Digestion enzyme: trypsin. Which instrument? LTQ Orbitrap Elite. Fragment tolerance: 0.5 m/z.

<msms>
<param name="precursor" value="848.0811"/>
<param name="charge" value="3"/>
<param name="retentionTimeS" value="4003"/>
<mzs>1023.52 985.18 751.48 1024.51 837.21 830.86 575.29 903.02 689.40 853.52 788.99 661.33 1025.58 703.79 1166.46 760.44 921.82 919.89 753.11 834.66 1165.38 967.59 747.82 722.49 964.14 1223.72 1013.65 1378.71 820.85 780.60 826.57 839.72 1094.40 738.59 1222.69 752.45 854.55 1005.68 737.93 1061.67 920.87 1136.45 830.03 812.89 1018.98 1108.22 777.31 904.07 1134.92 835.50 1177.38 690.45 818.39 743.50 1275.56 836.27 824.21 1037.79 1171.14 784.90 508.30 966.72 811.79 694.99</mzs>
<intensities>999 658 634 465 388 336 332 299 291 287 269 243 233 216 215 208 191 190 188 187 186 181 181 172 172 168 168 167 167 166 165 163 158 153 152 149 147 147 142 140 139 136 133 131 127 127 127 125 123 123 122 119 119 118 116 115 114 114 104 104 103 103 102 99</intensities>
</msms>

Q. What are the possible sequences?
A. NAGQHPVFWQGPSLGLDYGGQGTR
Posterior probability: 0.99
Competing matches: none found

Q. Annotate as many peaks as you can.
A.
* 1023.52 = y10
* 751.48 = b14-H2O++
* 1024.51 = y10 13C
* 575.29 = y6
* 903.02 = b17++
* 689.40 = y14++
* 853.52 = y8
* 788.99 = b15++
* 703.79 = b13++
* 760.44 = b14++
* 919.89 = y17++
* 1165.38 = b10
* 1223.72 = y12
* 1222.69 = b11
* 854.55 = y8 13C
* 1136.45 = y11
* 508.30 = b5

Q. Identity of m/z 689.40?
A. m/z 689.40 is labelled y14++, which refers to the last 14 residues (GPSLGLDYGGQGTR), charge 2+.